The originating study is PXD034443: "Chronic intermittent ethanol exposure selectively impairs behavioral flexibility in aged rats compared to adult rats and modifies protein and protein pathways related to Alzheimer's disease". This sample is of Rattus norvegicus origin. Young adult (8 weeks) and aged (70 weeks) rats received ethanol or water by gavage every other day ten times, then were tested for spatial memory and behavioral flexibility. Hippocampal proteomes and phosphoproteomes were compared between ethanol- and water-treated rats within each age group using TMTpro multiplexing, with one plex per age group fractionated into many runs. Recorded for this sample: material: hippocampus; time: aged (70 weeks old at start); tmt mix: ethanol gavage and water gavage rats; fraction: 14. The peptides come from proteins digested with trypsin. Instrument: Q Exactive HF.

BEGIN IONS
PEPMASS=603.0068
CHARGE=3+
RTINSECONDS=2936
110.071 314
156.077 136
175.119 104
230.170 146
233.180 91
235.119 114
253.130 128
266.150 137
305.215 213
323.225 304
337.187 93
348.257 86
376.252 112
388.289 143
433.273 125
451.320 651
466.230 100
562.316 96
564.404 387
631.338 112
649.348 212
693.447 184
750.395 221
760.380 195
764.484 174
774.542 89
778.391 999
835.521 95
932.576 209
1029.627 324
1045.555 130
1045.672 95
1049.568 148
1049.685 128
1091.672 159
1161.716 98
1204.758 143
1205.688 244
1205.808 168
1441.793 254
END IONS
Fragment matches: 451.320 [y1]; 564.404 [y2]; 693.447 [y3]; 764.484 [y4]; 835.521 [y5]; 932.576 [y6]; 1029.627 [y7]; 376.252 [b1]; 562.316 [b3]; 649.348 [b4]; 778.391 [b5]; 631.338 [b4-H2O]; 760.380 [b5-H2O]; 348.257 [a1]; 750.395 [a5]; 266.150 [internal PPA]; 337.187 [internal PPAA]; 466.230 [internal PPAAE]; 305.215 [cleaved tag]
Candidate: [TMTpro]-AEGSEPPAAELK[TMTpro] (0.98)
Modifications: a TMTpro tag on the N-terminus and a TMTpro tag on K12 | Elemental formula: C67[13C]14H133N15[15N]4O26 | Calculated monoisotopic mass: 1806.0020 Da | Backbone bonds with an ion: 10 of 11 | From protein: Transmembrane protein 237 (Tmem237, A0ABK0L348) | Location: 64-75 | Taxon: Rattus norvegicus | Order not fixed by the main ion series: E2-G3